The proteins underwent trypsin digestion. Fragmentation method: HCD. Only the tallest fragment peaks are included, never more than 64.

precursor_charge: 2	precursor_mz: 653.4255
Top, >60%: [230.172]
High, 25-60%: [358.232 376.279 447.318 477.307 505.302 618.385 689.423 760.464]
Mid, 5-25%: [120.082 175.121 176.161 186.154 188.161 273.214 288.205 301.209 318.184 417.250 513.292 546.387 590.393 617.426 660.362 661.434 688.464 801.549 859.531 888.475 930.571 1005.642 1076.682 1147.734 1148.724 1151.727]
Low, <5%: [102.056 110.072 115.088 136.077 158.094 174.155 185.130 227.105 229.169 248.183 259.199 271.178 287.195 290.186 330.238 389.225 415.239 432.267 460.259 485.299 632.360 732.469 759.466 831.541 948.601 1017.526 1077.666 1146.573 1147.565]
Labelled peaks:
376.279,y1 +K(tmt)
447.318,y2 +A
546.387,y3 +V
617.426,y4 +A
688.464,y5 +A
801.549,y6 +L
1005.642,y8 +GF
301.209,b1 +(tmt)-A
358.232,b2 +G
505.302,b3 +F
618.385,b4 +L
689.423,b5 +A
760.464,b6 +A
859.531,b7 +V
930.571,b8 +A
273.214,a1
330.238,a2
477.307,a3
590.393,a4
661.434,a5
732.469,a6
831.541,a7
185.130,internal LA
318.184,internal GFL
389.225,internal GFLA
120.082,immonium F
230.172,whole tag
Leading candidate: (tmt)-AGFLAAVAK(tmt) (confidence 99%)
Molecular formula: C56[13C]8H106N12[15N]2O14
Precursor mass error: +10.9 ppm
Share of listed intensity explained: 76%
Backbone bonds with an ion: 8 of 8
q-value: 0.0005
Precursor neutral mass: 1304.836 Da
Stretches of unproven order: none